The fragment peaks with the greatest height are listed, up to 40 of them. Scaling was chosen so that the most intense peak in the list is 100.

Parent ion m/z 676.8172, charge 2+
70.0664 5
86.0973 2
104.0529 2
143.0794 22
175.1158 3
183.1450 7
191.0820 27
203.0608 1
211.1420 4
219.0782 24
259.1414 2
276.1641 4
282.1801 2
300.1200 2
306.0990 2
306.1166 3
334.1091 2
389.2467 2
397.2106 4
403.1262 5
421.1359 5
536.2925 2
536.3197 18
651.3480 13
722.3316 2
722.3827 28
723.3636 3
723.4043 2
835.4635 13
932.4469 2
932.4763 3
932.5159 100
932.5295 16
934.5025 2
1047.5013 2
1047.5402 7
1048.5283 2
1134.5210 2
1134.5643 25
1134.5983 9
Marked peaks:
175.1158 → y1 +R
276.1641 → y2 +T
389.2467 → y3 +L
536.3197 → y4 +F
651.3480 → y5 +D
722.3827 → y6 +A
835.4635 → y7 +I
932.5159 → y8 +P
1047.5402 → y9 +D
1134.5643 → y10 +S
219.0782 → b2 +SM
306.1166 → b3 +S
421.1359 → b4 +D
259.1414 → y2-NH3
403.1262 → b4-H2O
191.0820 → a2
183.1450 → int PI-CO
203.0608 → int SD
211.1420 → int PI
282.1801 → int PIA
300.1200 → int SDP
334.1091 → int MSD
397.2106 → int DPIA
70.0664 → immonium P
86.0973 → immonium L/I
104.0529 → immonium M
1048.5283 → y9 13C
Peptide call: SMSDPIADFLTR, 0.99
PTMs: none | Monoisotopic mass: 1351.6442 Da | Precursor mass error: -18.0 ppm | Share of listed intensity explained: 82% | Bond coverage: 10 of 11 | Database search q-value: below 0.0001 | Measured neutral mass: 1351.620 Da

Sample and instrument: The study characterizes membrane vesicles shed by Lactobacillus species and compares the protein content of purified vesicles with that of the producing cell pellets. Vesicles and pellets were harvested at 60 h from anaerobic MRS cultures in biological triplicate and analysed by shotgun proteomics. Sample details: organism: Lactobacillus reuteri; strain: ATCC 23272; material: cell pellet; time: 60 h growth; medium: MRS broth, anaerobic. Proteins were proteolysed with trypsin. Spectra were acquired on TripleTOF 5600.